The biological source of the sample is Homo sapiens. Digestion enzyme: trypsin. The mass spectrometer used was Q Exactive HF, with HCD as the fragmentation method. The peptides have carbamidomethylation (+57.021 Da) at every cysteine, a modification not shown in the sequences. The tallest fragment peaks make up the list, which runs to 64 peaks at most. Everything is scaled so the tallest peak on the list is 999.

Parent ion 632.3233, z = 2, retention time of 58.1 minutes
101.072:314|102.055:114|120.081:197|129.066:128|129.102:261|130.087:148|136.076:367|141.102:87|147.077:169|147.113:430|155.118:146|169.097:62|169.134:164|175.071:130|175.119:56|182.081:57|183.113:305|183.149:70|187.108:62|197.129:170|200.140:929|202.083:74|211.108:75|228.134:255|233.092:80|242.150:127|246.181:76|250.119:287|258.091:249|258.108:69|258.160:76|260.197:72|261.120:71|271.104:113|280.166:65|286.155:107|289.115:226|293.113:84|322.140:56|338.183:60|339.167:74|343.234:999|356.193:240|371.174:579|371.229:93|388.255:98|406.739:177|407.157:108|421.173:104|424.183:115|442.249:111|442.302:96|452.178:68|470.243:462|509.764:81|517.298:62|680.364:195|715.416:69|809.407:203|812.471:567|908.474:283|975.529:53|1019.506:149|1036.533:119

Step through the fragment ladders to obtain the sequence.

Precursor neutral mass is 1262.632 Da (m/z 632.3233, charge state 2+).

y series read C-terminus first; origin at water plus a proton (19.018):
y1 147.113: +128.095 = K
y2 246.181: +99.068 = V
y3 343.234: +97.053 = P
y4 442.302: +99.068 = V
y6 715.416: +273.114 = a gap that fits C(+57.02) + L/I, or S + W (order open)
y7 812.471: +97.055 = P
y8 975.529: +163.058 = Y
Between the last y ion and the whole peptide (MH+): 288.11 = a gap that fits C(+57.02) + K (order open)

Starting from a proton (1.007), the b series reads from the N-terminus:
b2 175.071: +174.064 = possibly S + S
b3 289.115: +114.044 = N
b4 452.178: +163.063 = Y

Partial sequence: [gap 174.064]NYP[gap 273.114]VPVK.

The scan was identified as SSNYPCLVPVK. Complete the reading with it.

The gap of 174.064 is SS, calculated 174.064.
The gap of 273.114 is C[+57.0215]L, calculated 273.115.
Whole peptide: calculated 1262.633 Da, measured 1262.632.

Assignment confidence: firm, 99%
Ions assigned: 147.113 = y1 | 246.181 = y2 | 343.234 = y3 | 442.302 = y4 | 715.416 = y6 | 812.471 = y7 | 406.739 = y7++ | 975.529 = y8 | 175.071 = b2 | 289.115 = b3 | 452.178 = b4 | 129.102 = y1-H2O | 130.087 = y1-NH3 | 271.104 = b3-H2O | 147.077 = a2 | 261.120 = a3 | 424.183 = a4 | 371.174 = internal PCL | 470.243 = internal PCLV | 136.076 = imm. Y